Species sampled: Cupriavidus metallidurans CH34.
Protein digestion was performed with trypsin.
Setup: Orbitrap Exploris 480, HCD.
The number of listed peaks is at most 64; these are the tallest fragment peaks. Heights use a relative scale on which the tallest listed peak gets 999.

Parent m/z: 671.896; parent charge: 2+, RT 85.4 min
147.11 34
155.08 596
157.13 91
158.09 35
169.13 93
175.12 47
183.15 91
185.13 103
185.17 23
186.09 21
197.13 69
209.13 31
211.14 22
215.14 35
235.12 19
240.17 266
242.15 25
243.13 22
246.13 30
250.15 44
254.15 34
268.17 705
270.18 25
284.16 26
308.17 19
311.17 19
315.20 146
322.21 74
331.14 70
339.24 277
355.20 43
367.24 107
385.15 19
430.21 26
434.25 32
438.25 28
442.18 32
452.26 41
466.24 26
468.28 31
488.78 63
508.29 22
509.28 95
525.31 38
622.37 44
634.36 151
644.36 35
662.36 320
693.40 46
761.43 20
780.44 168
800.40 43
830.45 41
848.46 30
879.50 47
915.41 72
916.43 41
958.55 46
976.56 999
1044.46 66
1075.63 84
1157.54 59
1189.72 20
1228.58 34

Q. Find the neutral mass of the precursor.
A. 1341.777 Da, obtained as 2 × (m/z − 1.00728).

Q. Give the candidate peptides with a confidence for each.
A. GPIVPVSAIGHPAK (prob. 0.99)

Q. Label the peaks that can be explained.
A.
147.11,y1
155.08,b2
157.13,internal AI-28
169.13,internal VP-28
183.15,internal PI-28
185.13,internal AI
197.13,internal VP
211.14,internal PI
235.12,internal HP
240.17,a3
242.15,internal AIG
250.15,b3-18
268.17,b3
284.16,internal PVS
308.17,internal IGH
315.20,y3
339.24,a4
355.20,internal PVSA
367.24,b4
434.25,y4-18
452.26,y4
468.28,internal PVSAI
488.78,y10^2
509.28,y5
622.37,y6
693.40,y7
780.44,y8
879.50,y9
958.55,y10-18
976.56,y10
1075.63,y11

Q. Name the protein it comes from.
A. Probable 2-keto-4-pentenoate hydratase / 2-oxohepta-3-ene-1,7-dioic acid hydratase (Catechol pathway) oxidoreductase protein (Rmet_0279, Q1LRR1), residues 178 to 191.